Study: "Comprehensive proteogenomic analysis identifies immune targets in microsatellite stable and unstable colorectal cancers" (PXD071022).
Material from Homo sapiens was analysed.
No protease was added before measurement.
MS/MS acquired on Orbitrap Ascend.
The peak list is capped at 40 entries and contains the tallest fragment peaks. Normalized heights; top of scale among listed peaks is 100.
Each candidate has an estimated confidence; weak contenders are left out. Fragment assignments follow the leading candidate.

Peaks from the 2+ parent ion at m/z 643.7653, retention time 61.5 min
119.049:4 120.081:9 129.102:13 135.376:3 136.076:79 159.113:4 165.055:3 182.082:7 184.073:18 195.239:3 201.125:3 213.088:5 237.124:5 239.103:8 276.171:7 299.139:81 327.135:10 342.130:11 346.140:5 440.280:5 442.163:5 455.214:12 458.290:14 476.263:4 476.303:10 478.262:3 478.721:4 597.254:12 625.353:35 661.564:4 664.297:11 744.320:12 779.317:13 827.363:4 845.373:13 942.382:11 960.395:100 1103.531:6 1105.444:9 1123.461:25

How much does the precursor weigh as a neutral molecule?
Evaluating 2 × (m/z − 1.00728) gives 1285.516 Da.

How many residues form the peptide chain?
It has 10 residues.

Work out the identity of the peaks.
imm(F) at 120.081 | imm(Y) at 136.076 | y1 at 182.082 | internal FK at 276.171 | a2 at 299.139 | b2 at 327.135 | b3 at 442.163 | y5 at 597.254 | y6 at 744.320 | y7-H2O at 827.363 | y7 at 845.373 | y8-H2O at 942.382 | y8 at 960.395 | b9 at 1105.444 | y9 at 1123.461

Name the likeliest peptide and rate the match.
- YYDTFKGDDY | confident

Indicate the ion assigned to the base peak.
What appears at m/z 960.395 is y8, namely the last 8 residues (DTFKGDDY), charge 1+.